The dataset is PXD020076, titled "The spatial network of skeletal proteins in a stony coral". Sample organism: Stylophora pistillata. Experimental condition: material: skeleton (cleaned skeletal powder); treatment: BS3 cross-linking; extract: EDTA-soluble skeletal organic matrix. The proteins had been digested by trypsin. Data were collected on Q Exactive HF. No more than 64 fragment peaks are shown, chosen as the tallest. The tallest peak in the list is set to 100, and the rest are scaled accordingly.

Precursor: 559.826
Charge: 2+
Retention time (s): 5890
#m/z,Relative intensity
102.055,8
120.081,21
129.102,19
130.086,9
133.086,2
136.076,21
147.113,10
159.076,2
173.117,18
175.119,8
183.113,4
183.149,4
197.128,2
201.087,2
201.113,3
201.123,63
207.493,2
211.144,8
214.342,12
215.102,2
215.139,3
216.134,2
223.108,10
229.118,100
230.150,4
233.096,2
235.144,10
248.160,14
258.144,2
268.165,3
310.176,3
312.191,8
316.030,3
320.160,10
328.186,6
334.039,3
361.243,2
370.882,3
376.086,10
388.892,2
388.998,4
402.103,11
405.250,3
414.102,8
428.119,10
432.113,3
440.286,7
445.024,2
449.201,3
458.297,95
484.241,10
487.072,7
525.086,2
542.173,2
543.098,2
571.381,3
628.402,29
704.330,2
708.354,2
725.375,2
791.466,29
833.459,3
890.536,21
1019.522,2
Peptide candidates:
- VEVYGIPLTK (prob. 99%)
Formula: C53H87N11O15; Cleavages seen: 8 of 9; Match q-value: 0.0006; Protein: Neuropilin-1 (NRP1, A0A2B4RE88); Position in protein: 750-759; Protein's organism: Stylophora pistillata; Observed mass: 1117.637 Da
Explained peaks: y1+ at 147.113, y2+ at 248.160, y3+ at 361.243, y4+ at 458.297, y5+ at 571.381, y6+ at 628.402, y7+ at 791.466, y8+ at 890.536, b2+ at 229.118, b3+ at 328.186, y1-H2O+ at 129.102, y1-NH3+ at 130.086, y2-H2O+ at 230.150, y4-H2O+ at 440.286, b3-H2O+ at 310.176, a2+ at 201.123, int(IP-CO) at 183.149, int(LT-H2O) at 197.128, int(IP) at 211.144, int(LT) at 215.139, int(GIP) at 268.165, int(PLT) at 312.191, int(VYG) at 320.160, int(EVYG) at 449.201, imm(E) at 102.055, imm(Y) at 136.076